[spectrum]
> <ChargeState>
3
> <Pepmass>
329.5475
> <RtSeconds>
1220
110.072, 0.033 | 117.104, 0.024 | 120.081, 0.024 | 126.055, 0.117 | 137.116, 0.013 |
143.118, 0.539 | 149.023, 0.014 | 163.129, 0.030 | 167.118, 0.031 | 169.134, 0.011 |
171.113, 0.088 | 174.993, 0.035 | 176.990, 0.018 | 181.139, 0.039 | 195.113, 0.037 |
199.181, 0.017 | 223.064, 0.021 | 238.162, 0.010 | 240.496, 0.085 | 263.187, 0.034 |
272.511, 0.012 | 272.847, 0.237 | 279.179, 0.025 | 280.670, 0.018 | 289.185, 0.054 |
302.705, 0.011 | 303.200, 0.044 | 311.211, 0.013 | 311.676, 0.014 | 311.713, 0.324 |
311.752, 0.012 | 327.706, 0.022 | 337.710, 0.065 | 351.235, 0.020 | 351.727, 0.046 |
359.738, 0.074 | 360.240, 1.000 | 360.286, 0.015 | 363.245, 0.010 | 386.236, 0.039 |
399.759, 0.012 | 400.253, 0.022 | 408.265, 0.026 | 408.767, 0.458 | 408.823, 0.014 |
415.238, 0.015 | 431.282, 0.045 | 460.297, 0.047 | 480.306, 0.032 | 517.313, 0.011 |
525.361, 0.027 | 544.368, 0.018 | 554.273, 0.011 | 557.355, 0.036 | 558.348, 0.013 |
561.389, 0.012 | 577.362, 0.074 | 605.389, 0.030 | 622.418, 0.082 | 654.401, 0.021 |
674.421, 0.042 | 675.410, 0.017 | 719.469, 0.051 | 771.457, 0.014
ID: unidentified

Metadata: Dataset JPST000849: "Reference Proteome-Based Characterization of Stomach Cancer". Sampled organism(s): Homo sapiens. The sample: strain: SNU-1; material: cells; health: stomach cancer; fraction: fraction 7. The proteins had been digested by trypsin. Fragmentation: HCD; instrument: Q Exactive.